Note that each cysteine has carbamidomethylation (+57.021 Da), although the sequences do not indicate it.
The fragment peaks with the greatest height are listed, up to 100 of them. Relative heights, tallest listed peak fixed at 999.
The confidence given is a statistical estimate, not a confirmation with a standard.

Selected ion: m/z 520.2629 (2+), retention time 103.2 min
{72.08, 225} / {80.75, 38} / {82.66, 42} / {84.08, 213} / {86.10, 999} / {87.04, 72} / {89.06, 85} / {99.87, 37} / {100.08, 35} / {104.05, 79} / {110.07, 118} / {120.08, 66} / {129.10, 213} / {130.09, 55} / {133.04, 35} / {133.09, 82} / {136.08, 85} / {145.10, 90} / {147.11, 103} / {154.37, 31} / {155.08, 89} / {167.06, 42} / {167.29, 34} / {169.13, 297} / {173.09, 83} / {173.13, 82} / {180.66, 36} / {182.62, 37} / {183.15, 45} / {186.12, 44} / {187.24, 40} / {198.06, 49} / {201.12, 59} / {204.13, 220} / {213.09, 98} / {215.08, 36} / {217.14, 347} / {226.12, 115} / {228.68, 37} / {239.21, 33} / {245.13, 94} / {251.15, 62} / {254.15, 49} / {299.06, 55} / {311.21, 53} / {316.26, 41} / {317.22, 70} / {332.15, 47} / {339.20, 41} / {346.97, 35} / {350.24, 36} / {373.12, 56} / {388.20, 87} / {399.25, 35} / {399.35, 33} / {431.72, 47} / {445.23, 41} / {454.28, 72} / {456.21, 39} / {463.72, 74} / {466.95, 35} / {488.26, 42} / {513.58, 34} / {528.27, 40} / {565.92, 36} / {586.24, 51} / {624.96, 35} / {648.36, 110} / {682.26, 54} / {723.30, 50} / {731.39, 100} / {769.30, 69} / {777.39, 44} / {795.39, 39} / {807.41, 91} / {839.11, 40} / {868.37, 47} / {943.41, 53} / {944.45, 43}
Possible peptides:
1) IMM[Oxidation]GHHLGK - 99%
PTMs: oxidation on M3
Calculated monoisotopic mass: 1038.5103 Da
Bonds covered: 7 of 8
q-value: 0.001
Neutral mass: 1038.511 Da
Annotated peaks:
147.11 y1+ +K
204.13 y2+ +G
317.22 y3+ +L
454.28 y4+ +H
648.36 y6+ +GH
795.39 y7+ +M[Oxidation]
463.72 y8++ +M
245.13 b2+ +IM
586.24 b5+ +M[Oxidation]GH
723.30 b6+ +H
129.10 y1-H2O+
130.09 y1-NH3+
186.12 y2-H2O+
731.39 y7-CH4SO+
431.72 y8-CH4SO++
217.14 a2+
488.26 parent-CH4SO++
332.15 internal GHH
445.23 internal GHHL
84.08 K-NH3 immonium
86.10 L/I immonium
104.05 M immonium
110.07 H immonium

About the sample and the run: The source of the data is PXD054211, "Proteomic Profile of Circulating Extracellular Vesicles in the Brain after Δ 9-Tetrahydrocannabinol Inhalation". Sample source (organism): Rattus norvegicus. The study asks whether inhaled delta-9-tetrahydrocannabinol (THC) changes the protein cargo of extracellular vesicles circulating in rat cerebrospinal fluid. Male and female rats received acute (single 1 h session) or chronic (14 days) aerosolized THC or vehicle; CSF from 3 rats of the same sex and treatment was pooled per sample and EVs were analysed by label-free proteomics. CSF EVs isolated by size-exclusion columns, lysed in RIPA, chloroform/methanol precipitated, reduced, alkylated, trypsin digested, C18 desalted; nanoLC-MS/MS on Q Exactive HF-X with HCD, label-free quantitation, triplicate injections. The sample: strain: Wistar; material: cerebrospinal fluid extracellular vesicles; extract: size-exclusion EV isolation, RIPA lysis, tryptic digest. Enzymatic digestion was performed using trypsin. The mass spectrometer used for acquisition was Q Exactive HF-X.